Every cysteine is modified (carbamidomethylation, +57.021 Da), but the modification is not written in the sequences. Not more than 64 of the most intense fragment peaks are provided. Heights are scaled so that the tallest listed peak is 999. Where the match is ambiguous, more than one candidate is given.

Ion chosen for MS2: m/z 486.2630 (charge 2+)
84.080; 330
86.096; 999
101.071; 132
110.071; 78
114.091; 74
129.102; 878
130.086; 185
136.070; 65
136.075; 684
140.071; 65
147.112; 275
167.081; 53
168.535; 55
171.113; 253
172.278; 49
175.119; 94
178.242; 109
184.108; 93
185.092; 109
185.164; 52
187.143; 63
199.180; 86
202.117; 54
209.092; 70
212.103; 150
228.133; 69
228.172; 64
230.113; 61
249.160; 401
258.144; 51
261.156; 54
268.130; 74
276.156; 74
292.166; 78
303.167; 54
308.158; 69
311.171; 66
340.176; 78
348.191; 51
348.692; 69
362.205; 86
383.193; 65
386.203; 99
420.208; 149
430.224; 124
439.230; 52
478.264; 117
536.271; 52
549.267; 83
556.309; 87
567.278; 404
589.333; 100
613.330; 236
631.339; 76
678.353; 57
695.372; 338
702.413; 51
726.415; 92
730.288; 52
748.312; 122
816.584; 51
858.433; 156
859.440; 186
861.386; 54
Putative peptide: LYKFGSEK, firm, 99%
Molecular formula: C46H70N10O13; Theoretical neutral mass: 970.5124 Da; Precursor error: -1.0 ppm; Explained intensity: 58%; Cleavages seen: 6 of 7; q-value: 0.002; Stretches of unproven order: G5-S6
Fragment ions: imm K-NH3 (84.080); imm L/I (86.096); y1-H2O (129.102); y1-NH3 (130.086); imm Y (136.075); y1 (147.112); a2 (249.160); y2-H2O (258.144); y2 (276.156); int. YK (292.166); b6-NH3²⁺ (340.176); y6²⁺ (348.191); b6²⁺ (348.692); y4 (420.208); y5-H2O (549.267); y5 (567.278); b6-H2O (678.353); y6 (695.372); y7 (858.433)

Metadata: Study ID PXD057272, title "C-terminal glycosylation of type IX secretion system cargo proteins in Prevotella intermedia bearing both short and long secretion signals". Sample species: Prevotella intermedia ATCC 25611 = DSM 20706. Experimental condition: strain: ATCC 25611; medium: brain-heart infusion and tryptic soy broth with hemin, vitamin K and cysteine; time: 24 h growth. The enzyme used for digestion was trypsin. Instrument for these spectra: Orbitrap Fusion Lumos.